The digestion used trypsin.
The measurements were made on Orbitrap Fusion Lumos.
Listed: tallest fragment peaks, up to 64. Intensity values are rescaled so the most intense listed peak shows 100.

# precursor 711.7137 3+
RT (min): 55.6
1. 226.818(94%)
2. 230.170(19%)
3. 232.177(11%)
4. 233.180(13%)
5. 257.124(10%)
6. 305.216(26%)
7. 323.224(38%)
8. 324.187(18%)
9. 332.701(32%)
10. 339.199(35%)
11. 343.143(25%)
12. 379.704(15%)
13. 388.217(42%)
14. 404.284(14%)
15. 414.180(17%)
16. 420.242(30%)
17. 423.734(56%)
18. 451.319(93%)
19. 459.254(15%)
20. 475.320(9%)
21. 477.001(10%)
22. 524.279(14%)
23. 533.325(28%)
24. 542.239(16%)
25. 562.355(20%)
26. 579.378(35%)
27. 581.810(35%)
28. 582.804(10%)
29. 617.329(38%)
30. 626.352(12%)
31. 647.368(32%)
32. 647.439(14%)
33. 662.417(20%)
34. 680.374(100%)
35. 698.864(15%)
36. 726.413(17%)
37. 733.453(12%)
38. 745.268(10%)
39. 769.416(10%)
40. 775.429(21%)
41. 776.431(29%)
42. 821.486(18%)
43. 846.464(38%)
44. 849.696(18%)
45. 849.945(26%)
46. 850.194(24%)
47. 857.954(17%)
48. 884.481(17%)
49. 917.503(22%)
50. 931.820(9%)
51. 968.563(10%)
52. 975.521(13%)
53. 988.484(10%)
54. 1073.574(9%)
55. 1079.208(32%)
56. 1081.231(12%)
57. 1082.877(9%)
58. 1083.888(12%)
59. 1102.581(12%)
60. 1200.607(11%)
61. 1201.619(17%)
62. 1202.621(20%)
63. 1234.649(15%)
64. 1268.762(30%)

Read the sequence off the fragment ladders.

Converting the precursor at m/z 711.7137 (3+) to neutral mass gives 2132.119 Da.

The y series is read from the C-terminus and starts from water plus a proton (19.018):
y1 451.319: +432.301 = K(+304.21)
y2 579.378: +128.059 = Q
y3 726.413: +147.035 = M(+15.99)
y5 884.481: +158.068 = possibly A + S, or G + T
Delta (MH+ - last y): 1248.65 = a stretch that the mass alone does not identify

b ladder (N-terminus first), start = proton (1.007):
b1 420.242: +419.235 = D with the terminal +304.21
b2 533.325: +113.083 = L/I
b3 647.368: +114.043 = N
b4 775.429: +128.061 = Q
b5 846.464: +71.035 = A
b6 917.503: +71.039 = A
b8 1102.581: +185.078 = possibly A + N, or G + Q

Given the precursor mass, the b ion at 1102.581 and the y ion at 884.481 break bonds that are 147.07 apart: F

Reading, N- to C-terminus: (+304.21)-DLNQAA<gap 185.078>F<gap 158.068>M(+15.99)QK(+304.21) (unresolved stretches are given as masses). L = Leu or Ile.

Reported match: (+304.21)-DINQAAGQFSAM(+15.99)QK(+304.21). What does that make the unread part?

185.078 Da is GQ, whose residues add up to 185.080.
158.068 Da is SA, whose residues add up to 158.069.
Peptide mass: 2132.118 Da (calculated).

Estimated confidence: near certain, 99%
Identified fragments:
* 257.12 = int. AGQ
* 305.22 = intact tag
* 420.24 = b1
* 451.32 = y1
* 533.33 = b2
* 562.36 = y2-NH3
* 579.38 = y2
* 647.37 = b3
* 662.42 = y3-CH4SO
* 726.41 = y3
* 733.45 = y4-CH4SO
* 775.43 = b4
* 846.46 = b5
* 884.48 = y5
* 917.50 = b6
* 1102.58 = b8